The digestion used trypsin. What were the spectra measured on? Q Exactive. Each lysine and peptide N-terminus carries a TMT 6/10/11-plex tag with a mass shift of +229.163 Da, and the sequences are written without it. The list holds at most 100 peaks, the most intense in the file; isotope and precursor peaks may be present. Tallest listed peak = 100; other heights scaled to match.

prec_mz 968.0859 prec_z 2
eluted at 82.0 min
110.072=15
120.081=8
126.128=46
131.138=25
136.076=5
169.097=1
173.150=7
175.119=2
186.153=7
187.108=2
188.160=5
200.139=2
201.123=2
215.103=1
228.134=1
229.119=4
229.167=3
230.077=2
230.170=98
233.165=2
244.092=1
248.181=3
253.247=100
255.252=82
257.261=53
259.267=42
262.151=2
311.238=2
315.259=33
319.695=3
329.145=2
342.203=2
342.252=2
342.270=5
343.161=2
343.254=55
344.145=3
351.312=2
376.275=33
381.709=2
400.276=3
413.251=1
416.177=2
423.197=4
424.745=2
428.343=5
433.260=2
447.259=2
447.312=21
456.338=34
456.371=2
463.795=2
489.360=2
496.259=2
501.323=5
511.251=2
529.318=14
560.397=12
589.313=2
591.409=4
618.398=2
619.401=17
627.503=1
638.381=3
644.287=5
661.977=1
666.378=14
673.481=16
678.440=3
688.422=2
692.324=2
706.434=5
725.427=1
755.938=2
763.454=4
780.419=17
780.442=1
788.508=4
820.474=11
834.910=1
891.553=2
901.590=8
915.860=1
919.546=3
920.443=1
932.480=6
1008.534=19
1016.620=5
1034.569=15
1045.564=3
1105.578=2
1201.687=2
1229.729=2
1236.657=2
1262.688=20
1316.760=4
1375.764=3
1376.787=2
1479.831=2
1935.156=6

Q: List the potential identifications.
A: IIYSGGVDLDILAK
Confidence in the match: 99%
Next best: nothing close

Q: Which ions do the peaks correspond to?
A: 126.128 reporter; 131.138 reporter; 136.076 imm Y; 230.170 whole tag; 315.259 a_1+; 329.145 GGVD internal; 342.203 LDI internal; 343.254 b_1+; 344.145 DLD internal; 376.275 y_1+; 428.343 a_2+; 447.312 y_2+; 456.338 b_2+; 560.397 y_3+; 591.409 a_3+; 619.401 b_3+; 673.481 y_4+; 678.440 a_4+; 688.422 b_4-H2O+; 706.434 b_4+; 763.454 b_5+; 788.508 y_5+; 820.474 b_6+; 891.553 a_7+; 901.590 y_6+; 919.546 b_7+; 1016.620 y_7+; 1034.569 b_8+; 1229.729 y_10+; 1262.688 b_10+; 1316.760 y_11+; 1375.764 b_11+; 1479.831 y_12+; 1935.156 precursor+

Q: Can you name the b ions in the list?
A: b1, b2, b3, b4, b5, b6, b7, b8, b10 and b11.